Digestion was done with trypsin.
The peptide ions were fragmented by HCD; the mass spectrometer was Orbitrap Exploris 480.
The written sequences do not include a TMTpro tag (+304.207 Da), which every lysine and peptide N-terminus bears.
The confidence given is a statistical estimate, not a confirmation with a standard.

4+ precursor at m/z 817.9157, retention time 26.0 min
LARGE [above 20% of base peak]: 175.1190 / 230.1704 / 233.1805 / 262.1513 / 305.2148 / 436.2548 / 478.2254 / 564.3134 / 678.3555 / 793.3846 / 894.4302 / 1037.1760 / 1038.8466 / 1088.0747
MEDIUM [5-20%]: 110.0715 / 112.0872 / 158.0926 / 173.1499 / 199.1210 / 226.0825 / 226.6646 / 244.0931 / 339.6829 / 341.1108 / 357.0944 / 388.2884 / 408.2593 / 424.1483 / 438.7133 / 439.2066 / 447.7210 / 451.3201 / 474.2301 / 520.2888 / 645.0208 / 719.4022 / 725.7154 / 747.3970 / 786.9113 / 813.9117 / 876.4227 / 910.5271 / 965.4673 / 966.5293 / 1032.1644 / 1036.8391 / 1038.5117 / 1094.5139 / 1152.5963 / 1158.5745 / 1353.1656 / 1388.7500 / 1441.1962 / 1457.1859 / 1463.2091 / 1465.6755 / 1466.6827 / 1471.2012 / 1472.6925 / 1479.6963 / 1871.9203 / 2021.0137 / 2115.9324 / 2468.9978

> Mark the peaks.
| m/z | ion |
|---|---|
| 175.1190 | y1 |
| 262.1513 | y2 |
| 478.2254 | y4 |
| 910.5271 | y5 |
| 520.2888 | y6^2 |
| 966.5293 | y11^2 |
| 1088.0747 | y13^2 |
| 725.7154 | y13^3 |
| 1152.5963 | y14^2 |
| 1353.1656 | y18^2 |
| 436.2548 | b1 |
| 564.3134 | b2 |
| 678.3555 | b3 |
| 793.3846 | b4 |
| 894.4302 | b5 |
| 965.4673 | b6 |
| 1094.5139 | b7 |
| 158.0926 | y1-17 |
| 876.4227 | b5-18 |
| 408.2593 | a1 |
| 226.0825 | internal EN-18 |
| 244.0931 | internal EN |
| 112.0872 | Imm-R-17 |
| 305.2148 | cleaved tag |

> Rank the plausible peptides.
MQNDTAENETTEKEEKSESR
Chance of being right: 0.99
Competing matches: none

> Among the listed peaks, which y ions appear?
y1, y2, y4, y5, y6, y11, y13, y14 and y18.

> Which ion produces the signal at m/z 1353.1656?
m/z 1353.1656 is identified as y18^2, representing the last 18 residues (NDTAENETTEKEEKSESR), charge 2+.

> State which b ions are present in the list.
b1, b2, b3, b4, b5, b6 and b7.